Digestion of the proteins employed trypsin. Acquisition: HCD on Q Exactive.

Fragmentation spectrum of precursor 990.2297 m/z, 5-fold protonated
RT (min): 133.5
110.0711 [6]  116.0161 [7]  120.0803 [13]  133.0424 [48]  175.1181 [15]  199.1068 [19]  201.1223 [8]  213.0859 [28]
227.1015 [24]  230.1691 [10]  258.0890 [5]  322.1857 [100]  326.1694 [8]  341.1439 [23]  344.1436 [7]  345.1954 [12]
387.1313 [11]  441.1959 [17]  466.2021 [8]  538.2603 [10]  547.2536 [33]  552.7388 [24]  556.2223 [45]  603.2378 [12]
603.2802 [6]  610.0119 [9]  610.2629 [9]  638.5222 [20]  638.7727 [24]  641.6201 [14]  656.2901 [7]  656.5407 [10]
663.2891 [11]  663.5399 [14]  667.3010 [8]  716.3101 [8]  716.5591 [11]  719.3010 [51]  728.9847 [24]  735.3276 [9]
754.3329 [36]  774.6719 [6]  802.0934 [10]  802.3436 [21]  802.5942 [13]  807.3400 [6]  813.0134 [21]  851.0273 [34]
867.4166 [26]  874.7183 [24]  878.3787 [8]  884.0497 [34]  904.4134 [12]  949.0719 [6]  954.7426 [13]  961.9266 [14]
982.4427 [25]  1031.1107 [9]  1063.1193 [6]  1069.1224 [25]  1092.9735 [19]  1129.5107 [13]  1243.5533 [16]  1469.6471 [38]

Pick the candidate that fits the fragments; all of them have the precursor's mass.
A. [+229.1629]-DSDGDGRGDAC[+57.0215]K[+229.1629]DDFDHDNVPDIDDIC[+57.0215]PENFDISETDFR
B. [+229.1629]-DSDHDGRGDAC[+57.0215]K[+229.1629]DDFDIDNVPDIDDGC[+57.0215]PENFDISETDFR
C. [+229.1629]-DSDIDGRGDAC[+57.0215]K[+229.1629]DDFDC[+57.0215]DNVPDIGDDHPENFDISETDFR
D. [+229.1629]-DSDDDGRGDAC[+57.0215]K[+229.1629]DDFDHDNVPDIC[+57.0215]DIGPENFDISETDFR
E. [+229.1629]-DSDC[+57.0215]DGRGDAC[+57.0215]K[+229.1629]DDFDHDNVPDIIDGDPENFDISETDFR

A, which is [+229.1629]-DSDGDGRGDAC[+57.0215]K[+229.1629]DDFDHDNVPDIDDIC[+57.0215]PENFDISETDFR. b and y ions matched: 27 for A, 13 for B, 13 for C, 13 for D and 13 for E.

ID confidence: almost certain, 99%
Marked peaks: 322.1857: y2 | 719.3010: b5 | 133.0424: immonium C(cam) | 556.2223: int. PDIDD | 1469.6471: y12 | 754.3329: y6 | 884.0497: b20³⁺ | 851.0273: b19³⁺ | 547.2536: b3 | 213.0859: int. PD | 867.4166: y7 | 982.4427: y8 | 1069.1224: b25³⁺ | 227.1015: int. PE | 552.7388: b9²⁺ | 728.9847: b16³⁺ | 341.1439: int. PEN | 813.0134: b18³⁺ | 199.1068: int. PE-CO | 1092.9735: b16²⁺ | 441.1959: int. PDID | 1243.5533: y10 | 175.1181: y1 | 641.6201: b14³⁺ | 961.9266: b14²⁺ | 954.7426: b22³⁺ | 1129.5107: y9 | 120.0803: immonium F | 603.2378: int. PENFD | 345.1954: b1 | 904.4134: b13²⁺ | 387.1313: int. C[+57.0215]PE | 538.2603: y4 | 230.1691: cleaved tag | 735.3276: y12²⁺ | 667.3010: y5 | 326.1694: int. PDI | 466.2021: int. HDNV | 201.1223: int. IS | 344.1436: int. DID | 774.6719: b17³⁺ | 110.0711: immonium H | 603.2802: b13³⁺ | 258.0890: int. C[+57.0215]P